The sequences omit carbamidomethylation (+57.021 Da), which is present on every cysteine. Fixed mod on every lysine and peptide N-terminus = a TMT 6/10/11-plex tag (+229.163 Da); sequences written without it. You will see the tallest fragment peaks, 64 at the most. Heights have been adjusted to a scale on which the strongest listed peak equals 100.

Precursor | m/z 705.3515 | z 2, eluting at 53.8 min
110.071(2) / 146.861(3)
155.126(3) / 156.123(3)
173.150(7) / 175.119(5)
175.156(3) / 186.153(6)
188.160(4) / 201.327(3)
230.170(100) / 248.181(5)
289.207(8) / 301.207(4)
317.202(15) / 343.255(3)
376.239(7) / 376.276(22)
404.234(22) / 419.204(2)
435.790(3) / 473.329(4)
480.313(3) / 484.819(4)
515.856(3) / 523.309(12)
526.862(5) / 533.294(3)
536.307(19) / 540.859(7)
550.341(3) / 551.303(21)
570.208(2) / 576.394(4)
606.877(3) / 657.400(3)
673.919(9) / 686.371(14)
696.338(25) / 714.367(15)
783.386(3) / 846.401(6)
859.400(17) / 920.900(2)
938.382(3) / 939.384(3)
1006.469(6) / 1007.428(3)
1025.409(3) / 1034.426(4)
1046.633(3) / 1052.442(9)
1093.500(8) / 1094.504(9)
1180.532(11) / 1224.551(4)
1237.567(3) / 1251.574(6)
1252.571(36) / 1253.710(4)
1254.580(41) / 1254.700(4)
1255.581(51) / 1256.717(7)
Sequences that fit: {"SSFYCCK": "99%"}
Mods: only the fixed ones; Calculated monoisotopic mass: 1408.6885 Da; Bonds covered: 6 of 6; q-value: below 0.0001; From protein: Egl nine homolog 1 (EGLN1, Q9GZT9); Position in protein: 38-44; Stretches of unproven order: none
Fragment assignments:
376.276  y1+
536.307  y2+
696.338  y3+
859.400  y4+
1006.469  y5+
1093.500  y6+
317.202  b1+
404.234  b2+
551.303  b3+
714.367  b4+
1034.426  b6+
533.294  b3-H2O+
289.207  a1+
376.239  a2+
523.309  a3+
686.371  a4+
230.170  intact tag
1094.504  y6+ isotope

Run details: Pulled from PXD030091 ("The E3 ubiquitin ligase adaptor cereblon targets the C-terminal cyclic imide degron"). The study's record names Homo sapiens and Bos taurus. The sample: strain: HEK293T; material: cells. The proteins were cleaved with trypsin. Run on Orbitrap Fusion Lumos, fragmented with HCD.